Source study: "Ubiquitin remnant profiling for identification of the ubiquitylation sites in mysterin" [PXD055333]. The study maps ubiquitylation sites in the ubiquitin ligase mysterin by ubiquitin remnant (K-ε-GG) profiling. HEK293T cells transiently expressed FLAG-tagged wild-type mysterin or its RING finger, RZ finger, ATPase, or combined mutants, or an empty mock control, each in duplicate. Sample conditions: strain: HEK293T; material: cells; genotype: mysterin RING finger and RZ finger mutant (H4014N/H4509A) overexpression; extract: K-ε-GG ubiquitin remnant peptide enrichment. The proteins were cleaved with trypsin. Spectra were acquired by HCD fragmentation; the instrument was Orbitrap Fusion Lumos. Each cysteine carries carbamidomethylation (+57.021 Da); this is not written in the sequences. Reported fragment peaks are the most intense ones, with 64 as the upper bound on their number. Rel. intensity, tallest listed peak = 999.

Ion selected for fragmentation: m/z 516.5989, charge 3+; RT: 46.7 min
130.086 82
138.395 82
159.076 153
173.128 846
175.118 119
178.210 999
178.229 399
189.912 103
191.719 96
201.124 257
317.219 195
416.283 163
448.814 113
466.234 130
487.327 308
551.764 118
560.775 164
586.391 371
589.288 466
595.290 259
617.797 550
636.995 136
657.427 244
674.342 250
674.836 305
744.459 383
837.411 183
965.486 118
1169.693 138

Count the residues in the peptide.
It has 12 residues.

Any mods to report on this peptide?
Yes. On the peptide: a diglycine remnant of ubiquitin on K8.

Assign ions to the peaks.
y1 +R = 175.118, y3 +YQ = 466.234, y4 +E = 595.290, y5 +K[GG] = 837.411, y6 +Q = 965.486, y8 2+ +PD = 589.288, y9 2+ +G = 617.797, y10 2+ +I = 674.342, b2 +SL = 201.124, a2 = 173.128

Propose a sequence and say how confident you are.
SLIGPDQK[GG]EYQR (near certain)

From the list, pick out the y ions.
y1, y3, y4, y5, y6, y8, y9 and y10.

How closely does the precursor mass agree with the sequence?
Expected m/z 516.5986; deviation +0.6 ppm.

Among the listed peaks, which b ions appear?
b2.